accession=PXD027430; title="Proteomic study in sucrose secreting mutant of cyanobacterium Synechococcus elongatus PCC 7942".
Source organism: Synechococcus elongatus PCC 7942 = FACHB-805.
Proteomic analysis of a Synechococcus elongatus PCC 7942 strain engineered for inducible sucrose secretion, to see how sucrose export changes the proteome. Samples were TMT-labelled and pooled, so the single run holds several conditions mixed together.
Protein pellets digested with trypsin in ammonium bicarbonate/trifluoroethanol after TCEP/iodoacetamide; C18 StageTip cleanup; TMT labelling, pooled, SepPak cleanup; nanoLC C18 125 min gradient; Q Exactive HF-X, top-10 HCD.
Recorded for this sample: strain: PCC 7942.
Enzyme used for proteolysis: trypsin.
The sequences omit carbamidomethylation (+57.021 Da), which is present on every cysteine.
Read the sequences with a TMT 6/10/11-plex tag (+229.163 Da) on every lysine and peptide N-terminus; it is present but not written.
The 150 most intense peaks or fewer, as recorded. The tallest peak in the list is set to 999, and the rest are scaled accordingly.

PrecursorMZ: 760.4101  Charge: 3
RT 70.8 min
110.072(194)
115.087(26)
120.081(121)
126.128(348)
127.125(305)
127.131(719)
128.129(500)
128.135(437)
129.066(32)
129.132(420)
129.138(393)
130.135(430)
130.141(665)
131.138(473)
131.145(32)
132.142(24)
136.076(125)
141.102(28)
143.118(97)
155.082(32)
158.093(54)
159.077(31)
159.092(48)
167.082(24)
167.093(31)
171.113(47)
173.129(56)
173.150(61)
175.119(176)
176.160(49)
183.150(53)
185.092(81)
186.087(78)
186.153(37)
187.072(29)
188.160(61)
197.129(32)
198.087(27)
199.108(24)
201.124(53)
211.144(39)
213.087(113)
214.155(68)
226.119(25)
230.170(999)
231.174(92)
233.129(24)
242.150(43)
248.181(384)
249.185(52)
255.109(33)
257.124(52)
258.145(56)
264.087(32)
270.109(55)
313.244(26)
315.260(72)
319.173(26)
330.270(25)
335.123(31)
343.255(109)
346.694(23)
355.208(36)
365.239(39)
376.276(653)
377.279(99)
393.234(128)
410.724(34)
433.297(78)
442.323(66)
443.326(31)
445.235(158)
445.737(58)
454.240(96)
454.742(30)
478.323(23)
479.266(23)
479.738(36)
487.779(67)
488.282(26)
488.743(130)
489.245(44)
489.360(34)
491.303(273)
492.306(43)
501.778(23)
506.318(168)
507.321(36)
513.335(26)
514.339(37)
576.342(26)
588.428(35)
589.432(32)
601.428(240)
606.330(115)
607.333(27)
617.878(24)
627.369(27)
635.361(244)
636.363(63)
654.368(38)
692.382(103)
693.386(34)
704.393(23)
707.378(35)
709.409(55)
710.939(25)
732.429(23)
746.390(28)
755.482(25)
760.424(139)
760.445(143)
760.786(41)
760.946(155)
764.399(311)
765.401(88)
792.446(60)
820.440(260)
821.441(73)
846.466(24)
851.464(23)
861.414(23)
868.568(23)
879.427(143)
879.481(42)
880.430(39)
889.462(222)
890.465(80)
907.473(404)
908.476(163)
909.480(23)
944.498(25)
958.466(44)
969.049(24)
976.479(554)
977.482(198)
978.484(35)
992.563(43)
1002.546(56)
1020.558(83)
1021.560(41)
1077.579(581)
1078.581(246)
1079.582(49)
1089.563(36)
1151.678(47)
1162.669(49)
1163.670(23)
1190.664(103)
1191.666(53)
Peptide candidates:
#1 YIEGQSIGIIPDGTDDK (near certain)
Mods: only the fixed ones | Elemental formula: C95[13C]8H165N21[15N]2O34 | Mass error: -0.6 ppm | Bonds covered: 16 of 16 | Neutral mass: 2278.208 Da | Order taken from the database: none
Marked peaks: reporter ion at 126.128; reporter ion at 127.125; reporter ion at 127.131; reporter ion at 128.129; reporter ion at 128.135; reporter ion at 129.132; reporter ion at 129.138; reporter ion at 130.135; reporter ion at 130.141; reporter ion at 131.138; reporter ion at 131.145; reporter ion 13C at 132.142; imm(Y) at 136.076; IG-CO internal at 143.118; GQ-CO internal at 158.093; GT internal at 159.077; IG internal at 171.113; SI-CO internal at 173.129; IP-CO internal at 183.150; PD-CO internal at 185.092; GQ internal at 186.087; EG internal at 187.072; SI internal at 201.124; IP internal at 211.144; PD internal at 213.087; whole tag at 230.170; whole tag 13C at 231.174; SIG internal at 258.145; PDG internal at 270.109; a1+ at 365.239; y1+ at 376.276; y1+ 13C at 377.279; b1+ at 393.234; a2+ at 478.323; y7-H2O++ at 479.738; y7++ at 488.743; y7++ 13C at 489.245; y2+ at 491.303; y2+ 13C at 492.306; b2+ at 506.318; b2+ 13C at 507.321; y3+ at 606.330; y3+ 13C at 607.333; b3+ at 635.361; b3+ 13C at 636.363; b4+ at 692.382; b4+ 13C at 693.386; y4+ at 707.378; y5-H2O+ at 746.390; y5+ at 764.399; y5+ 13C at 765.401; a5+ at 792.446; b5+ at 820.440; b5+ 13C at 821.441; y6-H2O+ at 861.414; y6+ at 879.427; a6+ at 879.481; y6+ 13C at 880.430; b6-H2O+ at 889.462; b6-H2O+ 13C at 890.465; b6+ at 907.473; b6+ 13C at 908.476; b6+ 13C2 at 909.480; y7-H2O+ at 958.466; y7+ at 976.479; y7+ 13C at 977.482; y7+ 13C2 at 978.484; a7+ at 992.563; b7-H2O+ at 1002.546; b7+ at 1020.558; b7+ 13C at 1021.560; b8+ at 1077.579; b8+ 13C at 1078.581; b8+ 13C2 at 1079.582; y8+ at 1089.563; a9+ at 1162.669; a9+ 13C at 1163.670; b9+ at 1190.664; b9+ 13C at 1191.666